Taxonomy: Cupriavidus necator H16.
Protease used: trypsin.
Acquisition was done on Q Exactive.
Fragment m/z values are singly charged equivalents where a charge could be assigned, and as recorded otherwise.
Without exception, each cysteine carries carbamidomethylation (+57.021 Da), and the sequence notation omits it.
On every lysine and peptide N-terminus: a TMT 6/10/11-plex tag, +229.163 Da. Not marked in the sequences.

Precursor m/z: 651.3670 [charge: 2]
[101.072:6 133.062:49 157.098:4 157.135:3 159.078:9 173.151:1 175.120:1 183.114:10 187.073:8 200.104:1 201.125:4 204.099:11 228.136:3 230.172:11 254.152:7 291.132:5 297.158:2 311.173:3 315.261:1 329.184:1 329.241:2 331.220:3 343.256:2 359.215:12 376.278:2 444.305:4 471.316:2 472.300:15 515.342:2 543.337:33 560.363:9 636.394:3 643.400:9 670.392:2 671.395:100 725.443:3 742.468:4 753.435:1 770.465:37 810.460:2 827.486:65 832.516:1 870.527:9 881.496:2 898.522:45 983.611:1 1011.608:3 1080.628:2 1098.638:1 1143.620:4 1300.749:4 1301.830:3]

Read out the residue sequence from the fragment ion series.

In neutral form, the 2+ precursor at m/z 651.3670 has a mass of 1300.719 Da.

y ladder from the C-terminus, baseline water + proton = 19.018:
y1 133.062: +114.044 = N
y2 204.099: +71.037 = A
y3 291.132: +87.033 = S
Beyond the last y ion, up to the whole peptide (MH+): 1010.59 = a gap that this step does not resolve

The b ions, taken from the N-terminus, build up from a proton (1.007):
b1 359.215: +358.208 = E with the terminal +229.16
b2 472.300: +113.085 = L/I
b3 543.337: +71.037 = A
b4 671.395: +128.058 = Q
b5 770.465: +99.070 = V
b6 827.486: +57.021 = G
b7 898.522: +71.036 = A
b8 1011.608: +113.086 = L/I
b9 1098.638: +87.030 = S
Spacing between the final b ion and MH+ minus water: 185.08 = a gap (could be A + N, or G + Q, in either order)

The peptide assignment is EIAQVGAISAN, for which the calculated mass is 1300.719 Da. The steps do not tell L from I, so the letters chosen there are not shown by the ladders.

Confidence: 0.99
What each peak is: 101.07 is imm(Q), 133.06 is y1, 157.10 is VG internal, 159.08 is SA internal, 183.11 is IS-H2O internal, 187.07 is y2-NH3, 200.10 is AQ internal, 201.13 is IS internal, 204.10 is y2, 228.14 is QV internal, 230.17 is whole tag, 291.13 is y3, 329.18 is GAIS internal, 331.22 is a1, 359.22 is b1, 444.31 is a2, 472.30 is b2, 515.34 is a3, 543.34 is b3, 643.40 is a4, 671.40 is b4, 742.47 is a5, 753.44 is b5-NH3, 770.47 is b5, 810.46 is b6-NH3, 827.49 is b6, 870.53 is a7, 881.50 is b7-NH3, 898.52 is b7, 983.61 is a8, 1011.61 is b8, 1080.63 is b9-H2O, 1098.64 is b9